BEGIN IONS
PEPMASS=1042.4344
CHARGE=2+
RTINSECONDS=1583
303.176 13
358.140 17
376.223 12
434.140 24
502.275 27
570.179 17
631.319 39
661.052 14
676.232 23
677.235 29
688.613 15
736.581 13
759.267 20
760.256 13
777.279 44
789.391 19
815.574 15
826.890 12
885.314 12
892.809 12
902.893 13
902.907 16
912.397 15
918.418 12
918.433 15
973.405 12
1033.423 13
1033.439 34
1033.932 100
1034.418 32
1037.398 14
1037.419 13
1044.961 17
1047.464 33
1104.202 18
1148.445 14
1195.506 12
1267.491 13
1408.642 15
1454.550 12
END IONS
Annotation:
303.176,y2 +QR
502.275,y4 +QA
631.319,y5 +E
789.391,y7 +SA
918.433,y8 +E
1047.464,y9 +E
1408.642,y12 +TLM(ox)
434.140,b4
676.232,b6 +QN
777.279,b7 +T
1037.398,b9 +LM(ox)
902.893,y16-H2O^2
759.267,b7-H2O
760.256,b7-NH3
973.405,b9-CH4SO
1148.445,b10-H2O
1033.439,precursor-H2O^2
1033.932,precursor-NH3^2
Sequence: SC(pam)GDQNTLM(ox)EESAEQAQR
Confidence: 99%
Modifications: propionamide on C2 and oxidation on M9
Intensity explained: 58%
Cleavages seen: 9 of 17
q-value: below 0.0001
Protein match: Dynamin-1 (DNM1, Q05193)
Precursor neutral mass: 2082.854 Da
Peptide ends: one end was not made by the enzyme
Stretches of unproven order: S1-D4, Q5-N6, L8-M9, S12-A13, Q15-A16, Q17-R18

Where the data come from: The sample under study is from Homo sapiens. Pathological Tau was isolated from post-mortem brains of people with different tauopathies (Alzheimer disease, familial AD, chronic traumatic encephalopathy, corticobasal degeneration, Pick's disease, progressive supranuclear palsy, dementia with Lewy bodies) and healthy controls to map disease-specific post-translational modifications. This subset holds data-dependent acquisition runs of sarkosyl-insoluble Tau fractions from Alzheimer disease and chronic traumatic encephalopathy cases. Sample conditions: material: cerebral cortex; clinical group: chronic traumatic encephalopathy; extract: sarkosyl-insoluble fraction. Digested with trypsin. These spectra were measured on timsTOF Pro.